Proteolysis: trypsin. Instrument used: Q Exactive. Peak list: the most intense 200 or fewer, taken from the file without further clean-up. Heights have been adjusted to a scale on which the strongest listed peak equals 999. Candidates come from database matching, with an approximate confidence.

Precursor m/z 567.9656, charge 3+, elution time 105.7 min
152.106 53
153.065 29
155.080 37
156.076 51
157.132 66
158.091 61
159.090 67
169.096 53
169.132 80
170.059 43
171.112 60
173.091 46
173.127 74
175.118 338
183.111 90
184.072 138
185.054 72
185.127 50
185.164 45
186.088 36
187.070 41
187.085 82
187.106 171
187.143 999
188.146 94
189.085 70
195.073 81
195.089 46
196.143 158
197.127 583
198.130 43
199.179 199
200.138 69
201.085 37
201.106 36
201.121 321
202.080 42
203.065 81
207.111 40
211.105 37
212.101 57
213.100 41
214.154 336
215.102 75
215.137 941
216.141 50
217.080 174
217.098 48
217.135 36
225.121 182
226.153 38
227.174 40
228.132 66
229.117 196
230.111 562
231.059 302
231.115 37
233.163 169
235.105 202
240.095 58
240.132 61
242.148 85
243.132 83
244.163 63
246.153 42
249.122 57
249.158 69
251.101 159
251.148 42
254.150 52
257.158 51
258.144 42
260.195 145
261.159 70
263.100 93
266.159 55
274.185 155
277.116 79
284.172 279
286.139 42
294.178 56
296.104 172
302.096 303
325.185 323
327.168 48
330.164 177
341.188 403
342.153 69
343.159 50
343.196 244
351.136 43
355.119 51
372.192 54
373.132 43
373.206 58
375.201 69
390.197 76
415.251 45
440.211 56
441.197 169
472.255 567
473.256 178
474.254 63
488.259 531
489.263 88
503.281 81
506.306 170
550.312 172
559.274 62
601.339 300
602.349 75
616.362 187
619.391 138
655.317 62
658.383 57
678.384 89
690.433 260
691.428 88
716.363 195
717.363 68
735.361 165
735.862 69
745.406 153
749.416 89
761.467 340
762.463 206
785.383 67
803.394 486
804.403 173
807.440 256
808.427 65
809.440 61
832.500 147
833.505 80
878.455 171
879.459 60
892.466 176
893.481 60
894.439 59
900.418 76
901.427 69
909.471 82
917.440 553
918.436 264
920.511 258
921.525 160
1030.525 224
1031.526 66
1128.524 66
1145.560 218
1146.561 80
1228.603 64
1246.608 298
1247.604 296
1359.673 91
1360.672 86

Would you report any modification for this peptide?
No, none to report.

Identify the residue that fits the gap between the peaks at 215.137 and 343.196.
The match is glutamine (Q): gap 128.059, residue mass 128.059.

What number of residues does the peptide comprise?
Its length is 15 residues.

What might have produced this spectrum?
ITQLTDLNSDIFGHK
Confidence: almost certain
Close rivals: nothing close

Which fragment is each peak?
| m/z | ion |
|---|---|
| 187.143 | a2 |
| 188.146 | a2 isotope |
| 197.127 | b2-H2O |
| 198.130 | b2-H2O isotope |
| 215.137 | b2 |
| 216.141 | b2 isotope |
| 266.159 | y2-H2O |
| 284.172 | y2 |
| 325.185 | b3-H2O |
| 330.164 | int. LTD |
| 341.188 | y3 |
| 342.153 | int. FGH |
| 343.159 | int. DLN |
| 343.196 | b3 |
| 488.259 | y4 |
| 489.263 | y4 isotope |
| 601.339 | y5 |
| 655.317 | b6-NH3 |
| 716.363 | y6 |
| 717.363 | y6 isotope |
| 735.361 | y13-H2O++ |
| 735.862 | y13-H2O++ isotope |
| 785.383 | y7-H2O |
| 803.394 | y7 |
| 804.403 | y7 isotope |
| 900.418 | y8-NH3 |
| 901.427 | y8-NH3 isotope |
| 917.440 | y8 |
| 918.436 | y8 isotope |
| 1030.525 | y9 |
| 1031.526 | y9 isotope |
| 1128.524 | y10-NH3 |
| 1145.560 | y10 |
| 1146.561 | y10 isotope |
| 1228.603 | y11-H2O |
| 1246.608 | y11 |
| 1247.604 | y11 isotope |
| 1359.673 | y12 |
| 1360.672 | y12 isotope |

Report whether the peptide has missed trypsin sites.
No.

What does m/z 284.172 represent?
Assignment for m/z 284.172: y2, i.e. the last 2 residues (HK), charge 1+.